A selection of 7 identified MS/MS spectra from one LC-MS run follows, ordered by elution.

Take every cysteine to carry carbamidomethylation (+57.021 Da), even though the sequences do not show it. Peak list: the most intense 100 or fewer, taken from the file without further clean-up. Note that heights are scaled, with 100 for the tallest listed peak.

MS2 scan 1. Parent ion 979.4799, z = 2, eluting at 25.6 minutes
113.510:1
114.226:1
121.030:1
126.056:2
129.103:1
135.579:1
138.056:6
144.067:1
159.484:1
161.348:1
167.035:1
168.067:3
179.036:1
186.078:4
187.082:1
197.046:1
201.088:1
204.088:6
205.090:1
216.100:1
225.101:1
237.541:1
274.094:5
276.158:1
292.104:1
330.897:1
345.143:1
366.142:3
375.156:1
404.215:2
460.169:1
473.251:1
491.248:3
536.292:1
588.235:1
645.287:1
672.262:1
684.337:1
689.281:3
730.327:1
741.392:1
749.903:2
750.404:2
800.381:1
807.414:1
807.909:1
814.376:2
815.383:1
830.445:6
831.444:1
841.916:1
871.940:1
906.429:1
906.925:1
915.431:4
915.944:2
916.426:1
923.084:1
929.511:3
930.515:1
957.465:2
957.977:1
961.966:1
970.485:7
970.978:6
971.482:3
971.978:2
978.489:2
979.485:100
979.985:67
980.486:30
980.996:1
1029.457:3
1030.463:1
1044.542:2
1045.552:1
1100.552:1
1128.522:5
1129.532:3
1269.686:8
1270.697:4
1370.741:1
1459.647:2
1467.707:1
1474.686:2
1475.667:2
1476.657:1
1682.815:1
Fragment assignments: 276.158 [y2], 404.215 [y4], 491.248 [y5], 830.445 [y8], 929.511 [y9], 1044.542 [y10], 1269.686 [y12], 1370.741 [y13], 749.903 [y14++], 807.414 [y15++], 871.940 [y16++], 216.100 [b3], 345.143 [b4], 460.169 [b5], 588.235 [b6], 689.281 [b7], 1029.457 [b10], 1128.522 [b11], 1467.707 [b14], 1682.815 [b17], 841.916 [b17++], 906.429 [b18++], 129.103 [y1-H2O], 741.392 [y14-NH3++], 672.262 [b7-NH3], 970.485 [precursor-H2O++], 979.485 [precursor++], 201.088 [internal AE], 750.404 [y14++ M+1], 807.909 [y15++ M+1], 831.444 [y8 M+1], 906.925 [b18++ M+1], 930.515 [y9 M+1], 970.978 [precursor-H2O++ M+1], 971.482 [precursor-H2O++ M+2], 971.978 [precursor-H2O++ M+3], 979.985 [precursor++ M+1], 980.486 [precursor++ M+2], 980.996 [precursor++ M+3], 1030.463 [b10 M+1], 1045.552 [y10 M+1], 1129.532 [b11 M+1], 1270.697 [y12 M+1]
Ranked matches:
1. SGAEDQTPKDVPNKSGAEK (very strong)
PTMs: none
Molecular formula: C80H132N24O33
Calculated monoisotopic mass: 1956.9389 Da
Cleavages seen: 12 of 18
Species: Homo sapiens

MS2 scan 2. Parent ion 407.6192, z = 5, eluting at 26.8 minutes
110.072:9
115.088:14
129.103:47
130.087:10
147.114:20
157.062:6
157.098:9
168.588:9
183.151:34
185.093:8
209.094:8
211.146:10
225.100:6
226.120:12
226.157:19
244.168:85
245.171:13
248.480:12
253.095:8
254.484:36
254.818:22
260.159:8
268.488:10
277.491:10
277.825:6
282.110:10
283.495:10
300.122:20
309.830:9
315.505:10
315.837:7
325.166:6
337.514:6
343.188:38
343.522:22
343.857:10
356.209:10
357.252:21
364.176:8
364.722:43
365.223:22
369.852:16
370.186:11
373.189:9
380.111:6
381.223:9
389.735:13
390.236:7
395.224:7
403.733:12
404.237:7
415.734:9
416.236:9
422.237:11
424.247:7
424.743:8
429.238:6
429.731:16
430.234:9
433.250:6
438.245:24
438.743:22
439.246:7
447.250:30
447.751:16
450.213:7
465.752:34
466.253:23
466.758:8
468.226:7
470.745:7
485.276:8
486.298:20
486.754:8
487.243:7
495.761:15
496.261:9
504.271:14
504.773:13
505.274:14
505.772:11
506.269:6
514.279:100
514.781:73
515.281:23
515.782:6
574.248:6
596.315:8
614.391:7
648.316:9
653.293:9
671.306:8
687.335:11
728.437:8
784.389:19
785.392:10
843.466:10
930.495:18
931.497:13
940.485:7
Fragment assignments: 147.114 [y1], 244.168 [y2], 357.252 [y3], 486.298 [y4], 614.391 [y5], 728.437 [y6], 364.722 [y6++], 843.466 [y7], 422.237 [y7++], 930.495 [y8], 465.752 [y8++], 514.279 [y9++], 343.188 [y9+++], 468.226 [b4], 596.315 [b5], 403.733 [b7++], 447.250 [b8++], 504.271 [b9++], 129.103 [y1-H2O], 130.087 [y1-NH3], 226.157 [y2-H2O], 356.209 [y6-NH3++], 505.274 [y9-H2O++], 226.120 [b2-H2O], 450.213 [b4-H2O], 395.224 [b7-NH3++], 438.245 [b8-H2O++], 495.761 [b9-NH3++], 157.098 [internal PS-CO], 183.151 [internal PI-CO], 185.093 [internal PS], 211.146 [internal PI], 225.100 [internal HS], 253.095 [internal DH], 282.110 [internal PSD-H2O], 300.122 [internal PSD], 485.276 [internal NKEL], 671.306 [internal PSDNKE], 110.072 [imm. H], 245.171 [y2 M+1], 343.522 [y9+++ M+1], 343.857 [y9+++ M+2], 365.223 [y6++ M+1], 404.237 [b7++ M+1], 438.743 [b8-H2O++ M+1], 439.246 [b8-H2O++ M+2], 447.751 [b8++ M+1], 466.253 [y8++ M+1], 466.758 [y8++ M+2], 496.261 [b9-NH3++ M+1], 504.773 [b9++ M+1], 505.772 [y9-H2O++ M+1], 506.269 [y9-H2O++ M+2], 514.781 [y9++ M+1], 515.281 [y9++ M+2], 515.782 [y9++ M+3], 931.497 [y8 M+1]
Ranked matches:
1. KDHSKPISNPSDNKELPK (very strong)
PTMs: none
Molecular formula: C87H144N26O30
Calculated monoisotopic mass: 2033.0542 Da
Cleavages seen: 13 of 17
Species: Homo sapiens

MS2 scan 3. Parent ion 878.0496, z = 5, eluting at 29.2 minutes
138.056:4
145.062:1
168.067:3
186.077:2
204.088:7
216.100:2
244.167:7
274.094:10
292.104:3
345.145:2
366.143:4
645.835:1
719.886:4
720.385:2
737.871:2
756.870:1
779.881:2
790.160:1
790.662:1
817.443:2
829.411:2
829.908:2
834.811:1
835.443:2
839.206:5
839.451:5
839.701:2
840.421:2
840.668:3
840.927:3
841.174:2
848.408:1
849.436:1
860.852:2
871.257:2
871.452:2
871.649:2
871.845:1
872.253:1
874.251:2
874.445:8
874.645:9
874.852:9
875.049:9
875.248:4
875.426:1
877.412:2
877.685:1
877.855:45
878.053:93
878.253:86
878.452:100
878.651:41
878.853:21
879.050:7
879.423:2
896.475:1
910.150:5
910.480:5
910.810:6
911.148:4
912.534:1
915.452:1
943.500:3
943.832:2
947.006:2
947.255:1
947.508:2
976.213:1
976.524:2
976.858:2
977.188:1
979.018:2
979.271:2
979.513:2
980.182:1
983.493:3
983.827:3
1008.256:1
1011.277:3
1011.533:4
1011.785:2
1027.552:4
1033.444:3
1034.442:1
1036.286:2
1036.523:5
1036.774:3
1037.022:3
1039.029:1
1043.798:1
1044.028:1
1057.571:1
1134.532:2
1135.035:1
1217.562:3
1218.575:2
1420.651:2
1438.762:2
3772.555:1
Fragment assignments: 244.167 [y2], 1027.552 [y9], 1438.762 [y13], 719.886 [y13++], 910.150 [y24+++], 145.062 [b2], 216.100 [b3], 345.145 [b4], 1033.444 [b10], 779.881 [b15++], 829.411 [b16++], 874.251 [precursor-H2O^5], 874.445 [precursor-NH3^5], 877.855 [precursor^5], 720.385 [y13++ M+1], 829.908 [b16++ M+1], 874.645 [precursor-NH3^5 M+1], 874.852 [precursor-NH3^5 M+2], 875.049 [precursor-NH3^5 M+3], 878.053 [precursor^5 M+1], 878.253 [precursor^5 M+2], 878.452 [precursor^5 M+3], 910.480 [y24+++ M+1], 910.810 [y24+++ M+2], 911.148 [y24+++ M+3], 1034.442 [b10 M+1]
Ranked matches:
1. SGAEEQTSKDSPNKVVPEQPSRKDHSKPISNPSDNKELPK isolated at M+1 (strong)
PTMs: none
Molecular formula: C184H302N56O68
Calculated monoisotopic mass: 4384.1895 Da
Cleavages seen: 9 of 39
Species: Homo sapiens

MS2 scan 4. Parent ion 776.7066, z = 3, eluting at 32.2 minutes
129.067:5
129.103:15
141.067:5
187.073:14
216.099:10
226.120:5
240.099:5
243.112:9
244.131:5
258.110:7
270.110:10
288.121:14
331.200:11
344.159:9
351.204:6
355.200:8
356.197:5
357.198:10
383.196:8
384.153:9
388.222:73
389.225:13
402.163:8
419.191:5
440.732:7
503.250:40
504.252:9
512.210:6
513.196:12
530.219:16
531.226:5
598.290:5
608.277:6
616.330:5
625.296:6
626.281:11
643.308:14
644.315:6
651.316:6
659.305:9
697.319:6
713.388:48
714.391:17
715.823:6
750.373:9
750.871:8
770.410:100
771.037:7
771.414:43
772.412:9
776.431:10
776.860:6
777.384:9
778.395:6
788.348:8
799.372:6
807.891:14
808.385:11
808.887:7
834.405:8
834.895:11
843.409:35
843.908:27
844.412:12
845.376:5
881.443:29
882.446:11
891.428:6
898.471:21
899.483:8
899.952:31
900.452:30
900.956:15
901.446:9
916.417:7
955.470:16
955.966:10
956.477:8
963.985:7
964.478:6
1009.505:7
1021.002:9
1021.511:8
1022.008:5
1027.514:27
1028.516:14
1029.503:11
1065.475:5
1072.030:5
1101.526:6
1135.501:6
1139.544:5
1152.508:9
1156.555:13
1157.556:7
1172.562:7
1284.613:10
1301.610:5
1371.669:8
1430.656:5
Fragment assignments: 331.200 [y3], 388.222 [y4], 503.250 [y5], 616.330 [y6], 713.388 [y7], 357.198 [y7++], 770.410 [y8], 898.471 [y9], 1027.514 [y10], 1156.555 [y11], 1284.613 [y13], 750.373 [y15++], 807.891 [y16++], 1101.526 [b11], 1172.562 [b12], 1301.610 [b13], 1430.656 [b14], 715.823 [b14++], 129.103 [y1-H2O], 881.443 [y9-NH3], 440.732 [y9-H2O++], 1009.505 [y10-H2O], 697.319 [b7-NH3], 799.372 [b16-H2O++], 771.037 [precursor-NH3+++], 129.067 [internal GA], 216.099 [internal SGA], 240.099 [internal EQ-H2O], 244.131 [internal KD], 258.110 [internal EQ], 270.110 [internal DGP], 383.196 [internal GPID], 389.225 [y4 M+1], 504.252 [y5 M+1], 714.391 [y7 M+1], 750.871 [y15++ M+1], 771.414 [y8 M+1], 772.412 [y8 M+2], 808.385 [y16++ M+1], 808.887 [y16++ M+2], 882.446 [y9-NH3 M+1], 1028.516 [y10 M+1], 1157.556 [y11 M+1]
Ranked matches:
1. QTPKDGSN(+0.98)KSGAEEQGPIDGPSK (strong)
2. Q(+0.98)TPKDGSNKSGAEEQGPIDGPSK (very weak)
Localization is not certain.
PTMs: deamidation on N8
Molecular formula: C95H154N28O40
Calculated monoisotopic mass: 2327.0877 Da
Cleavages seen: 13 of 22
Species: Homo sapiens

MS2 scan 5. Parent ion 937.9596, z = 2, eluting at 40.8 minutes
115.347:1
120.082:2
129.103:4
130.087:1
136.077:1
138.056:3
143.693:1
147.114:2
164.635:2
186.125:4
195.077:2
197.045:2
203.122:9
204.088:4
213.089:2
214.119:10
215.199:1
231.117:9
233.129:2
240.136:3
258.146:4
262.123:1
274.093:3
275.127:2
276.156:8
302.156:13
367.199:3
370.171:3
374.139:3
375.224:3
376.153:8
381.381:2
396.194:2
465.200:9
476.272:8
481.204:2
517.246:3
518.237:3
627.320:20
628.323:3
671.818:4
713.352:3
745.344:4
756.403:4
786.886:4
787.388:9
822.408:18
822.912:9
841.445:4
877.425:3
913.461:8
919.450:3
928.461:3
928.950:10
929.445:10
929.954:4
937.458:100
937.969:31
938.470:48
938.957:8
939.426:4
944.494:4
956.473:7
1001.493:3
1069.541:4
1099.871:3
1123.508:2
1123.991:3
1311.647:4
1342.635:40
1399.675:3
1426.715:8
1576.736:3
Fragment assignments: 147.114 [y1], 276.156 [y2], 375.224 [y3], 476.272 [y4], 841.445 [y7], 956.473 [y8], 1069.541 [y9], 1311.647 [y11], 713.352 [y12++], 786.886 [y13++], 822.408 [y14++], 231.117 [b2], 302.156 [b3], 129.103 [y1-H2O], 130.087 [y1-NH3], 258.146 [y2-H2O], 203.122 [a2], 928.461 [precursor-H2O++], 928.950 [precursor-NH3++], 937.458 [precursor++], 481.204 [internal DHEV], 120.082 [imm. F], 787.388 [y13++ M+1], 822.912 [y14++ M+1], 929.445 [precursor-NH3++ M+1], 929.954 [precursor-NH3++ M+2]
Ranked matches:
1. MVAFNNQIDHEVTVEK isolated at M+1 (strong)
PTMs: none
Molecular formula: C81H128N22O27S
Calculated monoisotopic mass: 1872.9040 Da
Cleavages seen: 11 of 15
Species: Homo sapiens

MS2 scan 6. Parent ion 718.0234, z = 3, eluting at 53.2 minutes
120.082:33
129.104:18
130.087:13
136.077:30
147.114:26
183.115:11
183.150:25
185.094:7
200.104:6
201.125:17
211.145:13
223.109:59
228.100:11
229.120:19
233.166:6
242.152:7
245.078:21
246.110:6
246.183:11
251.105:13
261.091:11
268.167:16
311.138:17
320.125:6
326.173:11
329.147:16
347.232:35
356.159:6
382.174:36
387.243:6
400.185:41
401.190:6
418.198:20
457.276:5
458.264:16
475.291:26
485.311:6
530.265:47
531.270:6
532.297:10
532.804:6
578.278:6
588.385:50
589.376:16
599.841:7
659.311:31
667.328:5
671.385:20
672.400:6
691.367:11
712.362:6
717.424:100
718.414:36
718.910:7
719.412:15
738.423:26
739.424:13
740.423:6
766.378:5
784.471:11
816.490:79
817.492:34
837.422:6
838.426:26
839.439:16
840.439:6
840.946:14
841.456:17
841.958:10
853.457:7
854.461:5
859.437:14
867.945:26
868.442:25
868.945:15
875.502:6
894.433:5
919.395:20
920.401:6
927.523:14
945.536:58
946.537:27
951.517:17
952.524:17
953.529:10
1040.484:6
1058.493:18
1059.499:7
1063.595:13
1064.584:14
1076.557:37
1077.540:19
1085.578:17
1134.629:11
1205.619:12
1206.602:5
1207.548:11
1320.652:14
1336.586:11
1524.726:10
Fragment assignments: 147.114 [y1], 246.183 [y2], 347.232 [y3], 475.291 [y4], 588.385 [y5], 816.490 [y7], 945.536 [y8], 1205.619 [y10], 1320.652 [y11], 1524.726 [y13], 867.945 [y15++], 246.110 [b3], 418.198 [b5], 1207.548 [b12], 1336.586 [b13], 129.104 [y1-H2O], 130.087 [y1-NH3], 457.276 [y4-H2O], 458.264 [y4-NH3], 927.523 [y8-H2O], 859.437 [y15-NH3++], 228.100 [b3-H2O], 329.147 [b4-H2O], 400.185 [b5-H2O], 1058.493 [b11-H2O], 712.362 [precursor-NH3+++], 183.115 [internal TV-H2O], 183.150 [internal PL-CO], 201.125 [internal TV], 211.145 [internal PL], 229.120 [internal EV], 242.152 [internal IQ], 245.078 [internal DE], 261.091 [internal EM], 268.167 [internal PLG], 320.125 [internal GFD], 530.265 [internal PLGFD], 659.311 [internal PLGFDE], 120.082 [imm. F], 401.190 [b5-H2O M+1], 531.270 [internal PLGFD M+1], 817.492 [y7 M+1], 868.442 [y15++ M+1], 868.945 [y15++ M+2], 946.537 [y8 M+1], 1059.499 [b11-H2O M+1]
Ranked matches:
1. SGTTAPLGFDEMEVEIQTVK (very strong)
PTMs: none
Molecular formula: C93H150N22O34S
Calculated monoisotopic mass: 2151.0406 Da
Cleavages seen: 12 of 19
Species: Homo sapiens

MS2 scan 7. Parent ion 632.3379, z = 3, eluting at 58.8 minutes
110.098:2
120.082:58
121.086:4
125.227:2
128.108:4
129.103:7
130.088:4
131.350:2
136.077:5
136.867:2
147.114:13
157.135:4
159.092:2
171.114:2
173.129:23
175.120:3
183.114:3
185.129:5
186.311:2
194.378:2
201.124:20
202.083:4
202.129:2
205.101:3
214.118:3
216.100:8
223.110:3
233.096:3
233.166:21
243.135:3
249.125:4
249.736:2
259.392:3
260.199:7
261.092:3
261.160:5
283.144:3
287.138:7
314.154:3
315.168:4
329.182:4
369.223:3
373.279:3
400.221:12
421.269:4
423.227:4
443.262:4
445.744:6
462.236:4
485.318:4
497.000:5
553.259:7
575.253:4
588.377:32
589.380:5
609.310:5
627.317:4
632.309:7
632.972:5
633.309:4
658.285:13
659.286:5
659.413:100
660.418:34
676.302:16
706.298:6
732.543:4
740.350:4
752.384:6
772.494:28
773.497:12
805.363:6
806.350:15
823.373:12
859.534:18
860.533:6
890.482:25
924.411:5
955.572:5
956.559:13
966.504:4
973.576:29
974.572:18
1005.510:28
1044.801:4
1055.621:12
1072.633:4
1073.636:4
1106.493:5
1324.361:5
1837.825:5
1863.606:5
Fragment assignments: 147.114 [y1], 260.199 [y2], 373.279 [y3], 588.377 [y5], 659.413 [y6], 772.494 [y7], 859.534 [y8], 973.576 [y9], 1072.633 [y10], 201.124 [b2], 575.253 [b5], 676.302 [b6], 823.373 [b7], 129.103 [y1-H2O], 130.088 [y1-NH3], 955.572 [y9-H2O], 1055.621 [y10-NH3], 183.114 [b2-H2O], 314.154 [b3-H2O], 658.285 [b6-H2O], 805.363 [b7-H2O], 806.350 [b7-NH3], 1106.493 [b10-NH3], 173.129 [a2], 157.135 [internal LA-CO], 185.129 [internal LA], 202.083 [internal NS], 205.101 [internal TM-CO], 214.118 [internal VN], 216.100 [internal NT], 233.096 [internal TM], 249.125 [internal TF], 261.092 [internal ME], 287.138 [internal ASQ], 315.168 [internal NSL], 329.182 [internal SQI], 400.221 [internal LASQ], 462.236 [internal NTFV], 120.082 [imm. F], 121.086 [imm. F M+1], 202.129 [b2 M+1], 589.380 [y5 M+1], 659.286 [b6-H2O M+1], 660.418 [y6 M+1], 773.497 [y7 M+1], 860.533 [y8 M+1], 974.572 [y9 M+1], 1073.636 [y10 M+1]
Ranked matches:
1. VTMENTFVNSLASQIIK (very strong)
PTMs: none
Molecular formula: C83H139N21O27S
Calculated monoisotopic mass: 1893.9870 Da
Cleavages seen: 12 of 16
Species: Homo sapiens

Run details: organism=Homo sapiens. Cleavage enzyme: trypsin. Spectra were acquired by HCD fragmentation.